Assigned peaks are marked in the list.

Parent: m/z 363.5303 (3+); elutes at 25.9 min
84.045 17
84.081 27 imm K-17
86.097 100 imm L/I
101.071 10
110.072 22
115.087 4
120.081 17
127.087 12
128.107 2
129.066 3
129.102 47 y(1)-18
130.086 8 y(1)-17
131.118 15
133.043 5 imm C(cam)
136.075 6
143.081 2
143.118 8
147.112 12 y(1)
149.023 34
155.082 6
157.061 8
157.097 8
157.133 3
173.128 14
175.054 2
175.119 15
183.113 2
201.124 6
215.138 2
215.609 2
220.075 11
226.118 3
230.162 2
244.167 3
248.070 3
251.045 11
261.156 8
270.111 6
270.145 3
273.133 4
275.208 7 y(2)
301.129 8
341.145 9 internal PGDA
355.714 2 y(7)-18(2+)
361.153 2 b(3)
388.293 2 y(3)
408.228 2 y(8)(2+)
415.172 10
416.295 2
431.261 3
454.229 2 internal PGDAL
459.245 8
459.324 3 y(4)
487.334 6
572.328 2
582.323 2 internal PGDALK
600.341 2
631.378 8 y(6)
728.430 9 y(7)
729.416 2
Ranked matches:
1. LC[+57.0215]SPGDALKK	0.99
Modified residues: carbamidomethylation on C2 | Chemical formula: C46H81N13O15S | Monoisotopic mass: 1087.5696 Da | Bonds covered: 7 of 9 | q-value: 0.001 | Protein: non-specific serine/threonine protein kinase (DPMN_004239, A0A9D4MPZ4) | Location: 200-209 | Species: Dreissena polymorpha

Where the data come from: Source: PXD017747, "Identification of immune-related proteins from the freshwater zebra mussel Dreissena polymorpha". Sample species: Dreissena polymorpha. Cleaved with trypsin. The peptides were measured on Q Exactive HF.